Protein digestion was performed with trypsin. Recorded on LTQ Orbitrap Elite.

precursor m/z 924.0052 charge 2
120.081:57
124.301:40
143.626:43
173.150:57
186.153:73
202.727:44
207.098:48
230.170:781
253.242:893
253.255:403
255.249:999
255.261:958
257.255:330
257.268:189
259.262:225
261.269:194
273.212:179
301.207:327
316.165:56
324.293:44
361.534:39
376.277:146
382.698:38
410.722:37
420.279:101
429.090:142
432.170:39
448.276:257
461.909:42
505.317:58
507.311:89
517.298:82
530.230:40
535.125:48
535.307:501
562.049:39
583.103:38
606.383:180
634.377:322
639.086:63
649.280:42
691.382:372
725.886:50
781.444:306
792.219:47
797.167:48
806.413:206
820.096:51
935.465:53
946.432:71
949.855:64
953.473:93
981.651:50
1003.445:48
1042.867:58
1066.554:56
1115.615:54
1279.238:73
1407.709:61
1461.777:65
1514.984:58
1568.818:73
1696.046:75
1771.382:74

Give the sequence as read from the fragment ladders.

The precursor m/z of 924.0052 at charge 2+ translates to a neutral mass of 1845.996 Da.

The y ions, taken from the C-terminus, build up from water plus a proton (19.018):
y1 376.277: +357.259 = K(+229.16)
y2 505.317: +129.040 = E
y? 691.382: +186.065 = a gap that fits W, or A + D, or E + G (order open)
y? 806.413: +115.031 = maybe D
y? 953.473: +147.060 = F
y? 1066.554: +113.081 = L/I
Going from the last y ion to the whole peptide (MH+): 780.45 = a gap, left open

b series, N-terminal residue first, counted from a proton (1.007):
b1 301.207: +300.200 = A with the terminal +229.16
b2 448.276: +147.069 = F
b3 535.307: +87.031 = S
b4 634.377: +99.070 = V
b5 781.444: +147.067 = F

What the steps support is (tmt)-AFSVFLF[115.031][186.065]EK(tmt); they leave the rest open. Read L as L or I.

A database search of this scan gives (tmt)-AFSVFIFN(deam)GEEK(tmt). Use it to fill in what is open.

Gap 115.031 -> N(deam) (115.027)
Gap 186.065 -> GE (186.064)
Its calculated mass is 1845.992 Da, and the precursor gives 1845.996.

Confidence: secure
Marked peaks:
120.081,imm. F
230.170,intact tag
273.212,a1
301.207,b1
376.277,y1
420.279,a2
448.276,b2
505.317,y2
507.311,a3
517.298,b3-H2O
535.307,b3
606.383,a4
634.377,b4
691.382,y4
781.444,b5
806.413,y5
935.465,y6-H2O
953.473,y6
1066.554,y7